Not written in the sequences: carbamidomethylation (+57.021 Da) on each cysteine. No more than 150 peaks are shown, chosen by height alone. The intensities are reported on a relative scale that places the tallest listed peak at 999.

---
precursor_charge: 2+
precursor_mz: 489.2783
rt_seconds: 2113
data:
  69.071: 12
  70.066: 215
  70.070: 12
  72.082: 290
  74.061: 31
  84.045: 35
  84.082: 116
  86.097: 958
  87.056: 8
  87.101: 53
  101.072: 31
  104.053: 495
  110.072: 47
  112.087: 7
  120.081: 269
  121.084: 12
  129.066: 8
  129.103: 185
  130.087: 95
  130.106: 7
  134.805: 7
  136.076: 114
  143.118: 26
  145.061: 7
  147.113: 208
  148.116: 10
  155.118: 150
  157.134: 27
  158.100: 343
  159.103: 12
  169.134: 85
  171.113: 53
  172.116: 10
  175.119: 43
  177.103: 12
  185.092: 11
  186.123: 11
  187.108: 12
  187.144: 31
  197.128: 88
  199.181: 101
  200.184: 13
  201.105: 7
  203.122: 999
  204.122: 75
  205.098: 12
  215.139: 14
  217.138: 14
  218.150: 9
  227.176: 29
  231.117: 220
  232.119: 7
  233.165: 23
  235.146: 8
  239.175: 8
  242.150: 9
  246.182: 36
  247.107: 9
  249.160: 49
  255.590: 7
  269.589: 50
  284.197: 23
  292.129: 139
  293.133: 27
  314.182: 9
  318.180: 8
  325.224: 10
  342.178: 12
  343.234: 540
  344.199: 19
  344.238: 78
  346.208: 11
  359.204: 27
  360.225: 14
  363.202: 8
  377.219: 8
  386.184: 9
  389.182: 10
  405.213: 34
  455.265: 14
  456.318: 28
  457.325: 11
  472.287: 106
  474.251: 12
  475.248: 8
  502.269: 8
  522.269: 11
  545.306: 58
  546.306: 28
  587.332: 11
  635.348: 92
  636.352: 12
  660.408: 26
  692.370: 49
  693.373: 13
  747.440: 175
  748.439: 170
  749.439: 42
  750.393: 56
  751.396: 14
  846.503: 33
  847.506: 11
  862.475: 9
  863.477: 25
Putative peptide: MVASVPFVK - 95%
Mods: none; Monoisotopic mass: 976.5416 Da; Mass error: +0.5 ppm; Share of listed intensity explained: 51%; Bonds covered: 5 of 8; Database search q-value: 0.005; Species: Mus musculus
Peak labels:
ion	m/z
y1	147.11
y2	246.18
y7	747.44
y8	846.50
b2	231.12
b4	389.18
y1-H2O	129.10
y1-NH3	130.09
a2	203.12
int. VA-CO	143.12
int. VP-CO	169.13
int. VA	171.11
int. SV	187.11
int. VP	197.13
int. VPF	344.20
imm(P)	70.07
imm(V)	72.08
imm(K-NH3)	84.08
imm(M)	104.05
imm(F)	120.08
imm(F) isotope	121.08
y1-H2O isotope	130.11
y1 isotope	148.12
int. VA isotope	172.12
a2 isotope	204.12
b2 isotope	232.12
y7 isotope	748.44
y7 2nd isotope	749.44
y8 isotope	847.51

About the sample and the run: Taxonomy: Mus musculus. Experimental condition: strain: GAN-KP gastric cancer cells; material: extracellular vesicles from conditioned medium. Digestion of the proteins employed trypsin. Note that the instrument was Q Exactive.